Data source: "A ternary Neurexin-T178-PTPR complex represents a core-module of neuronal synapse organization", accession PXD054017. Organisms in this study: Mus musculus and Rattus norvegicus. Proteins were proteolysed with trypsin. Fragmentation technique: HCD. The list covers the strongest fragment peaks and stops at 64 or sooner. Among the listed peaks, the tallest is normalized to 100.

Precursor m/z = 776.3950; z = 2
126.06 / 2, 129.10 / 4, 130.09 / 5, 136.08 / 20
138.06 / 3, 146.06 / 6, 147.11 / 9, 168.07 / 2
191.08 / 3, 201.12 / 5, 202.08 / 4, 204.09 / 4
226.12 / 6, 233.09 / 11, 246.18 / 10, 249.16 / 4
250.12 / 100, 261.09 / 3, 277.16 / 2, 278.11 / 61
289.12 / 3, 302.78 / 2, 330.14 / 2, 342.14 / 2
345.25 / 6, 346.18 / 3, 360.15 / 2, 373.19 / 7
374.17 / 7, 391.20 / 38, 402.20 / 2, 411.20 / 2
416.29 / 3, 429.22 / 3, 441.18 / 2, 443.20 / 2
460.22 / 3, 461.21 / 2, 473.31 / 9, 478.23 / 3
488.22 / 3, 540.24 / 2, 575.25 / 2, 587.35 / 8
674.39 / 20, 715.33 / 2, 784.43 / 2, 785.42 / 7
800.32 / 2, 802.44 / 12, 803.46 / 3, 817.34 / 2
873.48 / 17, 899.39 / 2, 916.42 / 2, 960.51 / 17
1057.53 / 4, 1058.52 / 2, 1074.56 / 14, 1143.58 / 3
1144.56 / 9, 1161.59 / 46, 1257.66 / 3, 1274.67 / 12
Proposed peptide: NYISNSAQSNGAVVK, probability 0.99
Molecular formula: C65H106N20O24; Error: +4.2 ppm; Share of listed intensity explained: 87%; Backbone bonds with an ion: 13 of 14; Observed mass: 1550.775 Da
Ion assignments:
y1	147.11
y2	246.18
y3	345.25
y4	416.29
y5	473.31
y6	587.35
y7	674.39
y8	802.44
y9	873.48
y10	960.51
y11	1074.56
y12	1161.59
y13	1274.67
b2	278.11
b3	391.20
b4	478.23
y1-H2O	129.10
y1-NH3	130.09
y8-H2O	784.43
y8-NH3	785.42
y11-NH3	1057.53
y12-H2O	1143.58
y12-NH3	1144.56
b2-NH3	261.09
b3-H2O	373.19
b3-NH3	374.17
b4-H2O	460.22
b4-NH3	461.21
b5-NH3	575.25
a2	250.12
internal IS	201.12
internal SN	202.08
internal YI-CO	249.16
internal YI	277.16
internal SNS	289.12
internal QSN	330.14
internal SNSA	360.15
internal ISNS	402.20
imm Y	136.08